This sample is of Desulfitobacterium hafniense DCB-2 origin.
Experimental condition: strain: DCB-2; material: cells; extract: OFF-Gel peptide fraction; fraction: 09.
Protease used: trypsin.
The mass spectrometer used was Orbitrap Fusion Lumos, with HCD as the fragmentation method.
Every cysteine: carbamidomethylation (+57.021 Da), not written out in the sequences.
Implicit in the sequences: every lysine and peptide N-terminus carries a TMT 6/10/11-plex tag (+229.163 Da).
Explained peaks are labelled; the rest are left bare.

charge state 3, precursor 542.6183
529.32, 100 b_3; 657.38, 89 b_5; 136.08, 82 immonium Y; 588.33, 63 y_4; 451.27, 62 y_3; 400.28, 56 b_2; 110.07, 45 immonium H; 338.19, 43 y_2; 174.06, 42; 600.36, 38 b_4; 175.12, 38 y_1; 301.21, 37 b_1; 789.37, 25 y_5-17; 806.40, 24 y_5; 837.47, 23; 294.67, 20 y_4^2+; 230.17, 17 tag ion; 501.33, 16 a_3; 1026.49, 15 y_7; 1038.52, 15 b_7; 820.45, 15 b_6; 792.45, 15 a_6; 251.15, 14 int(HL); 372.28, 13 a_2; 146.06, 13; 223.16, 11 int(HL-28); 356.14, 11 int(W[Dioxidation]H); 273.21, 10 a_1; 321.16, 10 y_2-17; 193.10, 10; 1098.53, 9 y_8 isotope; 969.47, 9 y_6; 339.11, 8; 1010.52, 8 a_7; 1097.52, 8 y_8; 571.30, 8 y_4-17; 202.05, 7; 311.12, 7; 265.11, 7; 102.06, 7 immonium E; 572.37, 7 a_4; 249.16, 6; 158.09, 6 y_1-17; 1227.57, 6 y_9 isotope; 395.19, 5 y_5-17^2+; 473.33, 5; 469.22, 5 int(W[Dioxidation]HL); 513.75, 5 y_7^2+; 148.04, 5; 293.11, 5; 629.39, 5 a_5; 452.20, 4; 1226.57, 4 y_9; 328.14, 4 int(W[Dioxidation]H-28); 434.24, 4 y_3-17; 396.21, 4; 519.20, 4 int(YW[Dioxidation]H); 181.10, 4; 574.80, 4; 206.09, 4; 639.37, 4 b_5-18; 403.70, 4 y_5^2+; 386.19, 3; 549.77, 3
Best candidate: AVEAGYW[Dioxidation]HLYR
Posterior probability: 90%
Also possible: none found
Molecular formula: C73[13C]4H109N18[15N]O20
Theoretical neutral mass: 1624.8201 Da
Precursor error: +8.0 ppm
Protein match: Pyruvate:ferredoxin oxidoreductase (Dhaf_0054, B8FY18)
Location: 1094-1104
Taxon: Desulfitobacterium hafniense
Precursor neutral mass: 1624.833 Da
Order not shown by the fragments: none